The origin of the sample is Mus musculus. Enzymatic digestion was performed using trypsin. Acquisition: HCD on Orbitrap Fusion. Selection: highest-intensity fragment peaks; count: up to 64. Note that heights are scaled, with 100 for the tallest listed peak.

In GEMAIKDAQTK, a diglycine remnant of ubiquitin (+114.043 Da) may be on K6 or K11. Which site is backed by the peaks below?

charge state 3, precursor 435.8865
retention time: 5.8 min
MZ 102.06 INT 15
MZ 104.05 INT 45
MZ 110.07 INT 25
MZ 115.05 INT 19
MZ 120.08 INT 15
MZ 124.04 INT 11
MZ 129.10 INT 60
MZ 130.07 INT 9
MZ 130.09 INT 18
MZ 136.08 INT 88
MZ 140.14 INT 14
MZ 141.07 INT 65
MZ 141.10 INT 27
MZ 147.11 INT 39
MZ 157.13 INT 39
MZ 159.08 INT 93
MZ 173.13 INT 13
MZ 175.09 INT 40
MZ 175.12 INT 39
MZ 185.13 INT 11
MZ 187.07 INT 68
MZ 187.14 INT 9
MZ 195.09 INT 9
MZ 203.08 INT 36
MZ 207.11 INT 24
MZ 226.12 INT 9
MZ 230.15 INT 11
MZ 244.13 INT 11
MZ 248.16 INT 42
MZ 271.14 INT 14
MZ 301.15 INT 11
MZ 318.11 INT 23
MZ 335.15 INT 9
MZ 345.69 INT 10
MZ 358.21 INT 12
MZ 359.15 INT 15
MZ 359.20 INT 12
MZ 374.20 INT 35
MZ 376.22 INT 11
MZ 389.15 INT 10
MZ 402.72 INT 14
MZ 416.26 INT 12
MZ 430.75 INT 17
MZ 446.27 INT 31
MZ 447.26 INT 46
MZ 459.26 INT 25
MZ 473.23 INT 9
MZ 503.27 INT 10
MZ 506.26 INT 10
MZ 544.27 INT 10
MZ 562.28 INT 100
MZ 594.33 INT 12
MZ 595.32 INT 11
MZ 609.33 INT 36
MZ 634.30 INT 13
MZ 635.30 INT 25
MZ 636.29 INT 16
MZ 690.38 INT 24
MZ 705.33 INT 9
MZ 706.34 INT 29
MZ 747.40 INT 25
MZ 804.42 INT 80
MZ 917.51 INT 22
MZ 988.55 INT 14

So it is K6: GEMAIK[GG]DAQTK. ion(s): y(2) at 248.16, y(4) at 447.26 and y(5) at 562.28 | fits: K6 | does not fit: K11.

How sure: confident
Ions assigned:
imm. E	102.06
imm. M	104.05
y(1)-H2O	129.10
y(1)-NH3	130.09
y(1)	147.11
int(AI-CO)	157.13
a(2)	159.08
int(MA-CO)	175.09
int(AI)	185.13
b(2)	187.07
int(MA)	203.08
y(2)-H2O	230.15
y(2)	248.16
int(AQT)	301.15
b(3)	318.11
y(3)	376.22
b(4)	389.15
y(6)++	402.72
y(4)	447.26
y(7)++	459.26
y(5)-H2O	544.27
y(5)	562.28
y(6)	804.42
y(7)	917.51
y(8)	988.55